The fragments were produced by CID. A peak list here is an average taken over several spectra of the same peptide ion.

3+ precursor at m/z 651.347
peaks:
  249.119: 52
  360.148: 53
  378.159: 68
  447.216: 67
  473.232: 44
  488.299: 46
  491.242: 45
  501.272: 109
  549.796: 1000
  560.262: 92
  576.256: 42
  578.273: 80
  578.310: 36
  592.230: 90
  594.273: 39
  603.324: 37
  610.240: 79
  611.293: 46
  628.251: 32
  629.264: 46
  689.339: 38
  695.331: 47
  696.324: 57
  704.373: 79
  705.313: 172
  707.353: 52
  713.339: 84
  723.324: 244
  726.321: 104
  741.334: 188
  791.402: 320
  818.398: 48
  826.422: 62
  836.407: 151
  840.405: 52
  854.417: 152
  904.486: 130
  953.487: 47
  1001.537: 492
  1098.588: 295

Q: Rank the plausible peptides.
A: FETLSYLPPLSTDDLLK - 99%

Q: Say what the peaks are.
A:
249.119	a2
360.148	b3-18
378.159	b3
473.232	b4-18
488.299	y4
491.242	b4
501.272	y9^2
549.796	y10^2
560.262	b5-18
578.273	b5
603.324	y5
611.293	PPLSTD internal
629.264	PLSTDD internal
704.373	y6
713.339	a6
723.324	b6-18
741.334	b6
791.402	y7
826.422	a7
836.407	b7-18
854.417	b7
904.486	y8
1001.537	y9
1098.588	y10

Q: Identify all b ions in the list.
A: b3, b4, b5, b6 and b7.

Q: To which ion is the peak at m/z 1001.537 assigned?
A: The ion y9 accounts for m/z 1001.537: the last 9 residues (PLSTDDLLK), charge 1+.